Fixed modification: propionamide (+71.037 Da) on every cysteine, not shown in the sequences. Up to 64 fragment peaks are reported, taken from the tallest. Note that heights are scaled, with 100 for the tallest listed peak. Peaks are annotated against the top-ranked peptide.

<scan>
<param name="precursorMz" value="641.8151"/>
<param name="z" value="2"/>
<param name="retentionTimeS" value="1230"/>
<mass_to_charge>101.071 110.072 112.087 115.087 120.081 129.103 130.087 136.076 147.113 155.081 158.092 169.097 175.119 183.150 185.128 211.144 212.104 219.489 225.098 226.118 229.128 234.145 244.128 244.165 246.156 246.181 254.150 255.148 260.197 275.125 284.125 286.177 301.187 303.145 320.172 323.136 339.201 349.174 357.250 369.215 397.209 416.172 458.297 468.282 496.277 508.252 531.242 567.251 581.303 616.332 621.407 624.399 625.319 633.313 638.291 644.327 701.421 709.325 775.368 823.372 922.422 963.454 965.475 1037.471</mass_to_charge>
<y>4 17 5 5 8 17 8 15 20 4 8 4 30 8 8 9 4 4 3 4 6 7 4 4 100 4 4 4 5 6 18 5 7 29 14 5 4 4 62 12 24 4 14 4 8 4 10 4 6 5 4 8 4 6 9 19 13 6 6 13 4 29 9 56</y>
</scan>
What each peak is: {"y1": 175.12, "y2": 246.16, "y4": 508.25, "y8": 963.45, "b2": 320.17, "b6": 775.37, "b8": 1037.47, "y1-17": 158.09, "y2-17": 229.13, "b2-17": 303.15, "immonium Q": 101.07, "immonium R-17": 112.09, "immonium F": 120.08, "immonium Y": 136.08}
Top candidate: YRPTQEFDAR
ID confidence: 0.90
Next best: -
Chemical formula: C56H83N17O18
Calculated monoisotopic mass: 1281.6102 Da
Mass error: +4.2 ppm
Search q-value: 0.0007
Observed mass: 1281.616 Da
Residues the ladder does not order: Y1-R2, P3-E6, F7-D8

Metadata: Proteins were subjected to digestion with trypsin. Recorded on Q Exactive.